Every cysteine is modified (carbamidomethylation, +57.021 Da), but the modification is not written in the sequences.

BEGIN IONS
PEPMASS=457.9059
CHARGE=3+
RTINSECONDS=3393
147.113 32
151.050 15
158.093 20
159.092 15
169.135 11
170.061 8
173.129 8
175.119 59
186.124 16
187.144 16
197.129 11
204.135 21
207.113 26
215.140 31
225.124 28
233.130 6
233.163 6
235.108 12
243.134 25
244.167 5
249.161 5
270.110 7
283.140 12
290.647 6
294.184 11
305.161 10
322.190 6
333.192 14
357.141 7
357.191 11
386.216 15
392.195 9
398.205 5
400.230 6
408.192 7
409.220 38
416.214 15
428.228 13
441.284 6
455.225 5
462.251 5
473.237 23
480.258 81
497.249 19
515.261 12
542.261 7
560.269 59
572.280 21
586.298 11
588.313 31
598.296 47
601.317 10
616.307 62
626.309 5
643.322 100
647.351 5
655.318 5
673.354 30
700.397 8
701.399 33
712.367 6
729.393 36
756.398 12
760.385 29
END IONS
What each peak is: y1 +R = 175.119, y2 +F = 322.190, y3 +S = 409.220, y4 +A = 480.258, y5 +Y = 643.322, y6 +L = 756.398, b3 +RAE = 357.191, b4 +A = 428.228, b5 +S = 515.261, b6 +T = 616.307, b7 +L = 729.393, y1-NH3 = 158.093, y2-NH3 = 305.161, y3-NH3 = 392.195, y4-H2O = 462.251, b5-H2O = 497.249, b6-H2O = 598.296, b7-NH3 = 712.367, b9-H2O²⁺ = 473.237, a4 = 400.230, a6 = 588.313, a7 = 701.399, int(TL-CO) = 187.144, int(TL-H2O) = 197.129, int(YA-CO) = 207.113, int(TL) = 215.140, int(YA) = 235.108
Interpretation: RAEASTLYASFR [very high, 99%]
Monoisotopic mass: 1370.6943 Da
Error: +1.2 ppm
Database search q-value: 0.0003
Species: Bombyx mori
Order not fixed by the main ion series: R1-E3

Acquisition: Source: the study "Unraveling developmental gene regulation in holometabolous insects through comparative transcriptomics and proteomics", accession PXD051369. Source organism: Bombyx mori. The proteins were cleaved with trypsin. Spectra were recorded on Orbitrap Exploris 480 using HCD fragmentation.